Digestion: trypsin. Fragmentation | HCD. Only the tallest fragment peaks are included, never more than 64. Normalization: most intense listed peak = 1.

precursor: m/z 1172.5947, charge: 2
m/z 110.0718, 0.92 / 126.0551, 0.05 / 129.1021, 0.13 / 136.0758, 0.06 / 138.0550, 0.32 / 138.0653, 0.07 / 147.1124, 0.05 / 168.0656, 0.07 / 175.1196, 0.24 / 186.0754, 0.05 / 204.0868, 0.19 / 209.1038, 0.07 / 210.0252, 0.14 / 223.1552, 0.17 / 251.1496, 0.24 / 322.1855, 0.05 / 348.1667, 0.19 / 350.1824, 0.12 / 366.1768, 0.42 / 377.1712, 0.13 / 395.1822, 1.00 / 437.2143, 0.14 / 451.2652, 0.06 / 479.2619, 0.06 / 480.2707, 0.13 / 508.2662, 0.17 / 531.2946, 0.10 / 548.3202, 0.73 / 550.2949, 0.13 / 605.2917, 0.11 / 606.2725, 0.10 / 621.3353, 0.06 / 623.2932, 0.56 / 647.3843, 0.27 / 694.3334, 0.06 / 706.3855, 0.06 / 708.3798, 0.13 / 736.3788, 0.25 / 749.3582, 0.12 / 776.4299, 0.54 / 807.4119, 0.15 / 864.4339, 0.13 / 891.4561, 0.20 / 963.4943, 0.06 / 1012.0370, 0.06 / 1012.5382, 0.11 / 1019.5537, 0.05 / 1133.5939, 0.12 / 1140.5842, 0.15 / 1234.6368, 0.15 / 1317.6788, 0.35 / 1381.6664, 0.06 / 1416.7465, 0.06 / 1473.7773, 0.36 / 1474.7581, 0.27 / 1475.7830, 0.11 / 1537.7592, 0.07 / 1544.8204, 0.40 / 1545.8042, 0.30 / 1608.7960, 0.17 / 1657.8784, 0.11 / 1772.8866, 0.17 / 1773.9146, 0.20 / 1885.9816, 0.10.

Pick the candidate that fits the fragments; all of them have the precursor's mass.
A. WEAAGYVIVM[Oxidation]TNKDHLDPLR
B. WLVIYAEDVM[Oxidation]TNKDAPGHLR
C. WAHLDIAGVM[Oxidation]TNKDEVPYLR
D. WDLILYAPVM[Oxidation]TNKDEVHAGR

WAHLDIAGVM[Oxidation]TNKDEVPYLR, option C. Matched b and y ions by option: 1 for A, 1 for B, 19 for C and 1 for D.

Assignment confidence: 99%
What each peak is: [(110.0718, "imm H"), (136.0758, "imm Y"), (175.1196, "y1"), (209.1038, "int(AH)"), (223.1552, "int(HL-CO)"), (251.1496, "int(HL)"), (322.1855, "int(AHL)"), (366.1768, "int(HLD)"), (377.1712, "b3-H2O"), (395.1822, "b3"), (437.2143, "int(AHLD)"), (451.2652, "y3"), (479.2619, "int(HLDI)"), (480.2707, "a4"), (508.2662, "b4"), (531.2946, "y4-NH3"), (548.3202, "y4"), (605.2917, "b5-H2O"), (623.2932, "b5"), (647.3843, "y5"), (708.3798, "a6"), (736.3788, "b6"), (776.4299, "y6"), (807.4119, "b7"), (864.4339, "b8"), (891.4561, "y7"), (963.4943, "b9"), (1019.5537, "y8"), (1133.5939, "y9"), (1140.5842, "precursor-CH4SO(2+)"), (1234.6368, "y10"), (1317.6788, "y11-CH4SO"), (1381.6664, "y11"), (1416.7465, "y12-CH4SO"), (1473.7773, "y13-CH4SO"), (1537.7592, "y13"), (1608.7960, "y14"), (1657.8784, "y15-CH4SO")]